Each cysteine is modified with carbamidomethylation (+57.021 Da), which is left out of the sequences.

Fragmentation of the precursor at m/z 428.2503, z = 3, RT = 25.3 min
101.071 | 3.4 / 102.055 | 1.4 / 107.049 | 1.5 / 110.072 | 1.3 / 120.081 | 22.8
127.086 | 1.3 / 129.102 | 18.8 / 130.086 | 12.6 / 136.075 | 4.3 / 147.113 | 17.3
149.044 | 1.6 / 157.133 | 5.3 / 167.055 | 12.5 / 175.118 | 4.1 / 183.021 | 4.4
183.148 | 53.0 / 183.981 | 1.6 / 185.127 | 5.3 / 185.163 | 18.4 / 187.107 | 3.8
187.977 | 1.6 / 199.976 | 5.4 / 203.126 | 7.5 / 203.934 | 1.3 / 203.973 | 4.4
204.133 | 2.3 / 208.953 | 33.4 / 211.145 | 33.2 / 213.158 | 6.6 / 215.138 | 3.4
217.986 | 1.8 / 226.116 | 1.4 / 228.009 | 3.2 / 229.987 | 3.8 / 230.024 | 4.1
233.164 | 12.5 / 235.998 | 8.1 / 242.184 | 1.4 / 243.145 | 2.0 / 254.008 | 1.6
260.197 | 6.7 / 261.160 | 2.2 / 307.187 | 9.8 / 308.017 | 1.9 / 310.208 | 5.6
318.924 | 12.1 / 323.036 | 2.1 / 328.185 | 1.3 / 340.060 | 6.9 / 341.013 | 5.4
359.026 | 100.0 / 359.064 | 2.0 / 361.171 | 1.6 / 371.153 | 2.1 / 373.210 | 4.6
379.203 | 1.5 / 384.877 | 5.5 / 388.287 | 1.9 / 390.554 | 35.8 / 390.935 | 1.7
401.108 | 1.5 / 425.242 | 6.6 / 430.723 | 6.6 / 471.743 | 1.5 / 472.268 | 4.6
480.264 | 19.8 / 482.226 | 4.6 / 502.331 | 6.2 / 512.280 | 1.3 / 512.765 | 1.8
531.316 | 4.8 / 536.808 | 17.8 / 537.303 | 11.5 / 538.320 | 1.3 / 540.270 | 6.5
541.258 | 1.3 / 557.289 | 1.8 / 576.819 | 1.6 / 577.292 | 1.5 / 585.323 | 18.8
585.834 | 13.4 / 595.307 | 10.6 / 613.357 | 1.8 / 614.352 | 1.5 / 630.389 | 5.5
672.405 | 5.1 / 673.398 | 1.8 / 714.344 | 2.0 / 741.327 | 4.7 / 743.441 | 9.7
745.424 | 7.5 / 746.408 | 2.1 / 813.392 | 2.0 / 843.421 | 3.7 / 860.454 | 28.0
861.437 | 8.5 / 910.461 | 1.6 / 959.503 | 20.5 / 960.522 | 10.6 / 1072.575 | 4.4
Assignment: LPLVDDQNKLK
Assignment confidence: 0.99
Lower-ranked matches: none
Molecular formula: C57H99N15O18 | Theoretical neutral mass: 1281.7293 Da | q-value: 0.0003 | Protein's organism: Bacillus subtilis | Measured neutral mass: 1281.729 Da
Assigned peaks:
* 147.113 = y(1) +K
* 260.197 = y(2) +L
* 388.287 = y(3) +K
* 502.331 = y(4) +N
* 630.389 = y(5) +Q
* 745.424 = y(6) +D
* 373.210 = y(6)++
* 860.454 = y(7) +D
* 430.723 = y(7)++
* 959.503 = y(8) +V
* 480.264 = y(8)++
* 536.808 = y(9)++ +L
* 585.323 = y(10)++ +P
* 390.554 = y(10)+++
* 211.145 = b(2) +LP
* 538.320 = b(5) +LVD
* 512.280 = b(9)++
* 129.102 = y(1)-H2O
* 130.086 = y(1)-NH3
* 242.184 = y(2)-H2O
* 613.357 = y(5)-NH3
* 307.187 = y(5)-NH3++
* 843.421 = y(7)-NH3
* 471.743 = y(8)-NH3++
* 576.819 = y(10)-NH3++
* 183.148 = a(2)
* 328.185 = int LVD
* 101.071 = immonium Q

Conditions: Organism of origin: Bacillus subtilis. Experimental condition: strain: NCIB3610. Proteolytic enzyme: trypsin. Measurements were performed with Q Exactive as the instrument.